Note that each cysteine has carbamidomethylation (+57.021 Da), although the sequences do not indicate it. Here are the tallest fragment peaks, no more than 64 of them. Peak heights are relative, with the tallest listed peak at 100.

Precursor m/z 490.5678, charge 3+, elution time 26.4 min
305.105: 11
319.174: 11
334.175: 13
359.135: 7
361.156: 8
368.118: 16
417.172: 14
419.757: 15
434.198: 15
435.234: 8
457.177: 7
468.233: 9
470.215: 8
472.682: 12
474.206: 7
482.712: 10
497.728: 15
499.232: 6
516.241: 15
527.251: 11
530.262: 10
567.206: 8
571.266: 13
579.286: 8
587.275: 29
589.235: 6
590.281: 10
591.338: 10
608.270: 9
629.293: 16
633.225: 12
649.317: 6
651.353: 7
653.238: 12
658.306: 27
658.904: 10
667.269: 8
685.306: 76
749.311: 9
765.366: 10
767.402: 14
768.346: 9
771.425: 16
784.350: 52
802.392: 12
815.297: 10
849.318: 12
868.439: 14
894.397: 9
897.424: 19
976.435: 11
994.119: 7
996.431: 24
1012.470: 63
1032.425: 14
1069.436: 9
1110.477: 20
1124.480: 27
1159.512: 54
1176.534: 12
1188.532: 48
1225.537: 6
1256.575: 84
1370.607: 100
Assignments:
  784.350 y7
  1012.470 y9
  1256.575 y11
  1370.607 y13
  667.269 y6-H2O
  497.728 y9-H2O^2+
  571.266 y10-H2O^2+
  767.402 b8-H2O
  368.118 int DHD
Rank 1: VGGPFDLVDHDGNK
Certainty: good
Calculated mass: 1468.6947 Da
Error: -8.9 ppm
From protein: Uncharacterized protein (PDIGIT_LOCUS10835, A0A9W4UKM6)
Position in protein: 128-141

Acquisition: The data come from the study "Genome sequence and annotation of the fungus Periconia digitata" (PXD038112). Origin (species): Periconia digitata. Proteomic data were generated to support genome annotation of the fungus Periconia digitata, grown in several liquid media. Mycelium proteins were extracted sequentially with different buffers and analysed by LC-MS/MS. Digestion was done with trypsin. The instrument in this experiment was timsTOF Pro.